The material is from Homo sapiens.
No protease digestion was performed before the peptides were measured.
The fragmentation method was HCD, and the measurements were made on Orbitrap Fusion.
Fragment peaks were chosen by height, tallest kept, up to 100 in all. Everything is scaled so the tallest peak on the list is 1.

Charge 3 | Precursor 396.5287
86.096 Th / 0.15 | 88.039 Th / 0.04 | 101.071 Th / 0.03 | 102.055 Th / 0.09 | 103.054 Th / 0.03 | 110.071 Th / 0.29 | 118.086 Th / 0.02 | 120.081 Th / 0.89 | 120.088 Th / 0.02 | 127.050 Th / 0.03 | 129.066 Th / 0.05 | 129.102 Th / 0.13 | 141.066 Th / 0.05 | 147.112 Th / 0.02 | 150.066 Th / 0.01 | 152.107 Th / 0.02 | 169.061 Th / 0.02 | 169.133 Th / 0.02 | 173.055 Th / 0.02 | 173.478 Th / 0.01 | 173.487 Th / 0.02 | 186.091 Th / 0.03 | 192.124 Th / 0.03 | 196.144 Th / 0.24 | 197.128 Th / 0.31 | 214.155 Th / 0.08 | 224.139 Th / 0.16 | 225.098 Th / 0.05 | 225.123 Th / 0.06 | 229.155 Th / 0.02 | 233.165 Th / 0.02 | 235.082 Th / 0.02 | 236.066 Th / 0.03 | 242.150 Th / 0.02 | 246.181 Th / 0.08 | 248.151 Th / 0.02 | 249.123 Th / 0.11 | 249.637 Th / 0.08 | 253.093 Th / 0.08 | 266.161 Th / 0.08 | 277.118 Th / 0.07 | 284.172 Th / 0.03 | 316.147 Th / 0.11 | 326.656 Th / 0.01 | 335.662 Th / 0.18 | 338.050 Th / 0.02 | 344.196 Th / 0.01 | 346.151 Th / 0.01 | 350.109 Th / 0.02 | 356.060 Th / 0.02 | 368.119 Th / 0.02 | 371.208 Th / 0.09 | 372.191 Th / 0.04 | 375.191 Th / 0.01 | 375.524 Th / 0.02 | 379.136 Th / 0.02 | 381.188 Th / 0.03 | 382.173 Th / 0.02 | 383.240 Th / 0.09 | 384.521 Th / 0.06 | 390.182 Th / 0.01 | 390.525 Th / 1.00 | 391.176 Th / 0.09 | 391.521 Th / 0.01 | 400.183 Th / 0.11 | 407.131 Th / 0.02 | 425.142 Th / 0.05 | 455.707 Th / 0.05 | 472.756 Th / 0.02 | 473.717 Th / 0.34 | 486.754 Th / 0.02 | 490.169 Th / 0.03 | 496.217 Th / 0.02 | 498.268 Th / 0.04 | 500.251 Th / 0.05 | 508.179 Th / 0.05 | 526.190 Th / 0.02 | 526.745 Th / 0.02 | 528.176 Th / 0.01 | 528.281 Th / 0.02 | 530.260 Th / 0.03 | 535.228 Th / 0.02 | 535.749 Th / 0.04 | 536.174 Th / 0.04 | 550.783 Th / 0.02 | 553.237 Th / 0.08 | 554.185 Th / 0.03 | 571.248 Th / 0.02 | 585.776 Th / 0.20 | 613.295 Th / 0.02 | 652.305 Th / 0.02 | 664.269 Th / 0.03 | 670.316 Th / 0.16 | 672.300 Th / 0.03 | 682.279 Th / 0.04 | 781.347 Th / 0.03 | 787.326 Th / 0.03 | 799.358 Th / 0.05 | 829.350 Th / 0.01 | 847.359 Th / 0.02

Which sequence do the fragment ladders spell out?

The precursor, m/z 396.5287 with charge state 3+, has neutral mass 1186.564 Da.

y series, reading in from the C-terminus, initial value water plus a proton (19.018):
y1 118.086: +99.068 = V
y2 246.181: +128.095 = K
y3 383.240: +137.059 = H
y4 498.268: +115.028 = D
y5 613.295: +115.027 = D
y6 670.316: +57.021 = G
y7 799.358: +129.042 = E
From: last y ion; to: whole peptide (MH+); difference: 388.21 = residues not identified by this step

Partial sequence: {388.21}EGDDHKV.

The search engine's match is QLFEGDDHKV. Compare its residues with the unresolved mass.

QLF weighs 388.211, for the gap of 388.21.
Total: 1186.562 Da calculated, 1186.564 Da from the precursor.

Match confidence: 99%
Peaks accounted for:
mz,ion
86.096,imm(L/I)
88.039,imm(D)
101.071,a1+
102.055,imm(E)
110.071,imm(H)
118.086,y1+
120.081,imm(F)
173.055,internal GD
192.124,y3++
214.155,a2+
224.139,b2-H2O+
225.098,internal DH-CO
225.123,b2-NH3+
229.155,y2-NH3+
242.150,b2+
246.181,y2+
249.123,internal FE-CO
249.637,y4++
253.093,internal DH
266.161,internal HK
277.118,internal FE
316.147,y8+++
326.656,y6-H2O++
335.662,y6++
368.119,internal DDH
371.208,b3-H2O+
372.191,b3-NH3+
381.188,internal DHK
383.240,y3+
390.525,precursor-H2O+++
391.176,y7-H2O++
400.183,y7++
425.142,internal GDDH
473.717,y8++
496.217,internal DDHK
498.268,y4+
500.251,b4-H2O+
526.745,b9-H2O++
530.260,y9++
535.749,b9++
613.295,y5+
652.305,y6-H2O+
670.316,y6+
672.300,b6-H2O+
781.347,y7-H2O+
787.326,b7-H2O+
799.358,y7+